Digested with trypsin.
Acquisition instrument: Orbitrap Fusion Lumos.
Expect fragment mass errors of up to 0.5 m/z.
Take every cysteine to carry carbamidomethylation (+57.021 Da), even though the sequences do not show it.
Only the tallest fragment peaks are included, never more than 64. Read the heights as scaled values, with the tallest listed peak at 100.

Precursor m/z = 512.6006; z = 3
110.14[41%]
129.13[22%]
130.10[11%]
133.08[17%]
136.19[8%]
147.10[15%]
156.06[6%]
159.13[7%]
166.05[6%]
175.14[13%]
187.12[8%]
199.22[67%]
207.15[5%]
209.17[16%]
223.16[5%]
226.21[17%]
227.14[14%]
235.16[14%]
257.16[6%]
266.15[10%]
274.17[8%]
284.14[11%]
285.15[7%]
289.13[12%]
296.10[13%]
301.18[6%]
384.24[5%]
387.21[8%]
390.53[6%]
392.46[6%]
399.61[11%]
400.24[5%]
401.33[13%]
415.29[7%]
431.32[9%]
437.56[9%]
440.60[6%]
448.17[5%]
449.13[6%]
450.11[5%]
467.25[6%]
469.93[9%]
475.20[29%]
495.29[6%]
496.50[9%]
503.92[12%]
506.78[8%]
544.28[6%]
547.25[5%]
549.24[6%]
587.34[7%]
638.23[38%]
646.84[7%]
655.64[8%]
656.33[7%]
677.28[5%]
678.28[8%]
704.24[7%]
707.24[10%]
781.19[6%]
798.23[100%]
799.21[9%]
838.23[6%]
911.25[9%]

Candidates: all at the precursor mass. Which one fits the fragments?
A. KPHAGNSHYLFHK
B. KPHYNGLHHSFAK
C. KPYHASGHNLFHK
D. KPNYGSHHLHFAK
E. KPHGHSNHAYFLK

A
b and y ions with a match: 11 for A, 6 for B, 9 for C, 6 for D and 7 for E.

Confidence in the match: firm
Peak annotations: imm(H) (110.14), y1-H2O (129.13), imm(Y) (136.19), y1 (147.10), b2-NH3 (209.17), b2 (226.21), y2-H2O (266.15), y2 (284.14), b8++ (415.29), y3 (431.32), parent-H2O+++ (506.78), y4 (544.28), y11++ (655.64), y12++ (704.24), y5 (707.24)